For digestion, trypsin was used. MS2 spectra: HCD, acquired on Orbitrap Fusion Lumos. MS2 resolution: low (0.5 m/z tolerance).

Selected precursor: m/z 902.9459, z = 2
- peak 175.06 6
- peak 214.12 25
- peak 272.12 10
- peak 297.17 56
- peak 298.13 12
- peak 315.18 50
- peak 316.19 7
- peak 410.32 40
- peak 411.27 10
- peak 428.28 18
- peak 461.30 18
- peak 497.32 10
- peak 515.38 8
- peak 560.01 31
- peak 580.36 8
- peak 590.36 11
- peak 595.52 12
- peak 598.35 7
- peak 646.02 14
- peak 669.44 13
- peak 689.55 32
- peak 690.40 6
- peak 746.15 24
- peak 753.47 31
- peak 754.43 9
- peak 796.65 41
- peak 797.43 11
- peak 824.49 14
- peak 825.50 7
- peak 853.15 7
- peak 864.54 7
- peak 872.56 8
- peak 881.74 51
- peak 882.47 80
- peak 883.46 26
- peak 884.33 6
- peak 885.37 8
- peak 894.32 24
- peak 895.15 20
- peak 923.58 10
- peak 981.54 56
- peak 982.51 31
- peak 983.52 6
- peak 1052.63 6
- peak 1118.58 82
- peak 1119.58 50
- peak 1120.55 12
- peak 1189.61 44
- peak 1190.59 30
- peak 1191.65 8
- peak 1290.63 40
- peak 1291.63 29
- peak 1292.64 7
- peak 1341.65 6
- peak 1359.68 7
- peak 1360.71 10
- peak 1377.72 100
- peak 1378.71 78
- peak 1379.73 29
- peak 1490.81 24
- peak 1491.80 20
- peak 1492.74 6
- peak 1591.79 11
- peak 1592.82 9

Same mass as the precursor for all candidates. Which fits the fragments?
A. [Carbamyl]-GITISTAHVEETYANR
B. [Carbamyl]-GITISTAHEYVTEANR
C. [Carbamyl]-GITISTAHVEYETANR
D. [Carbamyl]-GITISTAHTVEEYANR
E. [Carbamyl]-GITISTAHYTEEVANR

C
Matches among the b and y ions: 24 for A, 21 for B, 26 for C, 20 for D and 20 for E.

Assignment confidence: 85%
Marked peaks:
m/z 1377.72: y12
m/z 1118.58: y9
m/z 882.47: y7
m/z 1378.71: y12 M+1
m/z 981.54: y8
m/z 297.17: b3-H2O
m/z 315.18: b3
m/z 1119.58: y9 M+1
m/z 1189.61: y10
m/z 796.65: y14++
m/z 410.32: b4-H2O
m/z 1290.63: y11
m/z 689.55: y12++
m/z 560.01: y9++
m/z 753.47: y6
m/z 982.51: y8 M+1
m/z 1190.59: y10 M+1
m/z 1291.63: y11 M+1
m/z 883.46: y7 M+1
m/z 214.12: b2
m/z 894.32: parent-H2O++
m/z 746.15: y13++
m/z 1490.81: y13
m/z 1491.80: y13 M+1
m/z 428.28: b4
m/z 461.30: y4
m/z 646.02: y11++
m/z 824.49: b8
m/z 669.44: b7-H2O
m/z 595.52: y10++
m/z 1591.79: y14
m/z 590.36: y5
m/z 923.58: b9
m/z 411.27: b4-H2O M+1
m/z 1360.71: y12-NH3
m/z 272.12: y2-NH3
m/z 497.32: b5-H2O
m/z 1592.82: y14 M+1
m/z 754.43: y6 M+1
m/z 515.38: b5
m/z 853.15: y15++
m/z 825.50: b8 M+1
m/z 864.54: y7-H2O
m/z 1359.68: y12-H2O
m/z 598.35: b6-H2O
m/z 175.06: y1
m/z 1052.63: b10